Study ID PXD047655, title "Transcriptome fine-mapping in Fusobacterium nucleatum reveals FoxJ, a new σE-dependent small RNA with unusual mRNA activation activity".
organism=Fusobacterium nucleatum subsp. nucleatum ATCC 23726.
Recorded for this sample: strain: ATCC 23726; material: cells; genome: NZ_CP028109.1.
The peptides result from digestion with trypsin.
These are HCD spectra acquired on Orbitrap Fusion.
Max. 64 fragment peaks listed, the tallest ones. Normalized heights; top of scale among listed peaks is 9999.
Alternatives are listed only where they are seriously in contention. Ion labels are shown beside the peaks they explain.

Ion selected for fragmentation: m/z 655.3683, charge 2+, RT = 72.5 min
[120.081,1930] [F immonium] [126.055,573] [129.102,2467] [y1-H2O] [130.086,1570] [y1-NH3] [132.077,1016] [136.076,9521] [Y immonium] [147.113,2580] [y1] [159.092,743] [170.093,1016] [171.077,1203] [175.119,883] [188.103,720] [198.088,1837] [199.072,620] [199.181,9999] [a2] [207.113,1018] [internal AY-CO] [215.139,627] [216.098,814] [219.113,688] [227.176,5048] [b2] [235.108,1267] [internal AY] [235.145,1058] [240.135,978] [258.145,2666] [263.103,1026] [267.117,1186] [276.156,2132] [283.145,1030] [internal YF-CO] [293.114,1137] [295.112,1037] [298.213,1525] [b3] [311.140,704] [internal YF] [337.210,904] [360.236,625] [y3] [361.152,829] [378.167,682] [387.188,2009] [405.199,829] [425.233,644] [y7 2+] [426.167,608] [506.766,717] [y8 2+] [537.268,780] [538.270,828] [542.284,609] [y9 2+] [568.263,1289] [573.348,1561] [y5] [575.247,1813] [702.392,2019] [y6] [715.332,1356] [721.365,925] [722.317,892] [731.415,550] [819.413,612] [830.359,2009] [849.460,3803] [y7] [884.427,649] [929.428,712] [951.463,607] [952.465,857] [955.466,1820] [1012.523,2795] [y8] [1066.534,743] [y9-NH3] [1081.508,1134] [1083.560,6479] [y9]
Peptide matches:
1) IIAYFENVGRK (confidence 0.99)
PTMs: none | Monoisotopic mass: 1308.7190 Da | Matched intensity: 57% | Bond coverage: 7 of 10 | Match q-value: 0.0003 | Precursor neutral mass: 1308.722 Da | Residues whose order the peaks leave open: N7-V8, G9-R10